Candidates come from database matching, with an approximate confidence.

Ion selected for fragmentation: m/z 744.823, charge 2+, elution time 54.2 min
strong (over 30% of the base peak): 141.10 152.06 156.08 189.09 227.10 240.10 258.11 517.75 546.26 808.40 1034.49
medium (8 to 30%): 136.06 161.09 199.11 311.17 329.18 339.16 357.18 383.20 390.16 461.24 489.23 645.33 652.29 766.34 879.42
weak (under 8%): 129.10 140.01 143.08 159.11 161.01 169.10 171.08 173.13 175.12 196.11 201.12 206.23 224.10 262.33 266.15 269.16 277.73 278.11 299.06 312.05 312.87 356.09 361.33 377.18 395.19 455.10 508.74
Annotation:
- y1, 156.08
- y2, 269.16
- y3, 383.20
- y4, 546.26
- y5, 645.33
- y6, 808.40
- y8, 1034.49
- y8^2+, 517.75
- b2, 189.09
- b3, 356.09
- y8-18^2+, 508.74
- b2-18, 171.08
- b3-98, 258.11
- b4-98, 357.18
- a2, 161.09
- internal-PE-28, 199.11
- internal-PE, 227.10
- internal-YN, 278.11
- internal-VYN, 377.18
- internal-PEY, 390.16
- internal-VPEY, 489.23
- internal-PEYVY, 652.29
Hits:
#1 TSS(+79.97)VPEYVYNLH (80%)
#2 TS(+79.97)SVPEYVYNLH (15%)
Source protein: Plakophilin-2 (PKP2, Q99959)
Location: 80-91

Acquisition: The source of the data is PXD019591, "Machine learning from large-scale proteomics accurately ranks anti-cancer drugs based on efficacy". Species of origin: Homo sapiens. Sample details: material: cancer cell line. The digesting enzyme was trypsin. Mass spectrometer: Q Exactive Plus.